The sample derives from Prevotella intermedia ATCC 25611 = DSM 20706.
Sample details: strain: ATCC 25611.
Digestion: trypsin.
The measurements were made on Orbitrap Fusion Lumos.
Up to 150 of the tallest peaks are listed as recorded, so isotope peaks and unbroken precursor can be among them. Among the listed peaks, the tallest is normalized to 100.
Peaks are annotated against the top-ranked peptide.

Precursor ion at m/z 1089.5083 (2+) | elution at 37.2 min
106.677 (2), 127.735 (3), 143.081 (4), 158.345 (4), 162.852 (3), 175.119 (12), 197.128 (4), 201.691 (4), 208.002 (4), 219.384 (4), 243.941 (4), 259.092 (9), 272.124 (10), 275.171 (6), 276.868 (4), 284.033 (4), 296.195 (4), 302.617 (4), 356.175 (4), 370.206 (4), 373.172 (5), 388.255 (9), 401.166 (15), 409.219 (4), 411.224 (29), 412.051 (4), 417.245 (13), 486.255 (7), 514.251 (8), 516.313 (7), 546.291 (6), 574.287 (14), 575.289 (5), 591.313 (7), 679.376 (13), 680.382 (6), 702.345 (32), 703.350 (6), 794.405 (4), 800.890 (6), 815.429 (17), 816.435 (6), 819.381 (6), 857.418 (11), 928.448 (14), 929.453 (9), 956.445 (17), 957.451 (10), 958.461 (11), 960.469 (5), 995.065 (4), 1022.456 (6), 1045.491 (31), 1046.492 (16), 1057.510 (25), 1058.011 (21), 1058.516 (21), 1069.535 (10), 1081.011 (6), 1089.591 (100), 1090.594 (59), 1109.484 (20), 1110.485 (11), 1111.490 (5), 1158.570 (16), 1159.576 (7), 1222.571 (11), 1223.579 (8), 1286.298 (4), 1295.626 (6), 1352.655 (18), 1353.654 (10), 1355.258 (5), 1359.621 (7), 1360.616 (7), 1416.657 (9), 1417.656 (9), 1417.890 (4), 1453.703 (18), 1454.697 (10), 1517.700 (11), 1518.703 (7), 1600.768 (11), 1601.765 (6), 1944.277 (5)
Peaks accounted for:
175.12,y1
417.25,y3
1022.46,y9
1109.48,y10
1222.57,y11
1359.62,y12
1416.66,y13
1517.70,y14
143.08,b2
272.12,b3
401.17,b4
514.25,b5
819.38,b8
956.45,b9
1069.54,b10
958.46,y9-CH4SO
1045.49,y10-CH4SO
1158.57,y11-CH4SO
1295.63,y12-CH4SO
1352.66,y13-CH4SO
1453.70,y14-CH4SO
1600.77,y15-CH4SO
373.17,a4
486.26,a5
928.45,a9
1057.51,parent-CH4SO++
409.22,int TGHI
929.45,a9 isotope
957.45,b9 isotope
1046.49,y10-CH4SO isotope
1058.01,parent-CH4SO++ isotope
1058.52,parent-CH4SO++ 2nd isotope
1110.49,y10 isotope
1111.49,y10 2nd isotope
1159.58,y11-CH4SO isotope
1223.58,y11 isotope
1353.65,y13-CH4SO isotope
1360.62,y12 isotope
1417.66,y13 isotope
1454.70,y14-CH4SO isotope
1518.70,y14 isotope
1601.77,y15-CH4SO isotope
Candidate sequences:
* AAEELFTGHISTGAM[Oxidation]NDLER, 0.50
* AAEEIFTGHISTGAM[Oxidation]NDLER, 0.50
The I/L forms fit the peaks equally well.
Precursor neutral mass: 2177.002 Da